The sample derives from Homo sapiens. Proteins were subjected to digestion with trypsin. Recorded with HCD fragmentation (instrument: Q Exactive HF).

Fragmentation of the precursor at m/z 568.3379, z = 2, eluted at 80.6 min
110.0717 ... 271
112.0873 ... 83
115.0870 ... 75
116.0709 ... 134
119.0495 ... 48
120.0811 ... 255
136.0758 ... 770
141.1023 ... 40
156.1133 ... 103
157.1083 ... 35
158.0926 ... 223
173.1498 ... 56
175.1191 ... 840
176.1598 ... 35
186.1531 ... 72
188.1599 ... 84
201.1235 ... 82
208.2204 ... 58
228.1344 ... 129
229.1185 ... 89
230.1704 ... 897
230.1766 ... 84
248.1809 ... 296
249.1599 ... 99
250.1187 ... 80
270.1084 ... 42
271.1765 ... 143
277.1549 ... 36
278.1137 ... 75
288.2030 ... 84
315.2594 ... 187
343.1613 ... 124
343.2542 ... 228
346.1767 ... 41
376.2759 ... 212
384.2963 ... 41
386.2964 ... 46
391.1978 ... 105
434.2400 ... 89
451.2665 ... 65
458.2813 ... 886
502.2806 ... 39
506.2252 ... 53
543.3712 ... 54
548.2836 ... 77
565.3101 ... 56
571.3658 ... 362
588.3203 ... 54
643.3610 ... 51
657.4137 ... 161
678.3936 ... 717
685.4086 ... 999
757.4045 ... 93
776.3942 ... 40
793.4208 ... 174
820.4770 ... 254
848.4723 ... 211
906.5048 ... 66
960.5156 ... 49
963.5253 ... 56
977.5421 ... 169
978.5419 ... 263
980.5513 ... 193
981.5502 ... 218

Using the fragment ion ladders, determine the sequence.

Precursor m/z 568.3379 at 2+ works out to 1134.661 Da neutral mass.

Reading from the C-terminal end, the y series starts at water plus a proton (19.018):
y1 175.1191: +156.1013 = R
y2 288.2030: +113.0839 = L/I
y3 451.2665: +163.0635 = Y
y4 565.3101: +114.0436 = N
y5 678.3936: +113.0835 = L/I
y6 793.4208: +115.0272 = D
Spacing between the final y ion and MH+: 342.25 = L/I with the terminal +229.16

The b ladder begins at 1.007 (a proton) and is read from the N-terminus:
b1 343.2542: +342.2469 = L/I with the terminal +229.16
b2 458.2813: +115.0271 = D
b3 571.3658: +113.0845 = L/I
b4 685.4086: +114.0428 = N
b5 848.4723: +163.0637 = Y
MH+ - H2O - last b ion: 269.19 = a gap that fits L/I + R (order open)

Sequence matched: (+229.16)-IDLNYLR (theoretical mass 1134.660 Da). The mass differences alone cannot distinguish L from I.

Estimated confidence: 0.99
Peak annotations:
* 112.0873 = imm(R-NH3)
* 136.0758 = imm(Y)
* 157.1083 = y1-H2O+
* 158.0926 = y1-NH3+
* 175.1191 = y1+
* 201.1235 = int(DL-CO)
* 228.1344 = int(LN)
* 229.1185 = int(DL)
* 230.1704 = intact tag
* 249.1599 = int(YL-CO)
* 250.1187 = int(NY-CO)
* 271.1765 = y2-NH3+
* 277.1549 = int(YL)
* 278.1137 = int(NY)
* 288.2030 = y2+
* 315.2594 = a1+
* 343.1613 = int(DLN)
* 343.2542 = b1+
* 391.1978 = int(LNY)
* 434.2400 = y3-NH3+
* 451.2665 = y3+
* 458.2813 = b2+
* 506.2252 = int(DLNY)
* 543.3712 = a3+
* 548.2836 = y4-NH3+
* 565.3101 = y4+
* 571.3658 = b3+
* 657.4137 = a4+
* 678.3936 = y5+
* 685.4086 = b4+
* 776.3942 = y6-NH3+
* 793.4208 = y6+
* 820.4770 = a5+
* 848.4723 = b5+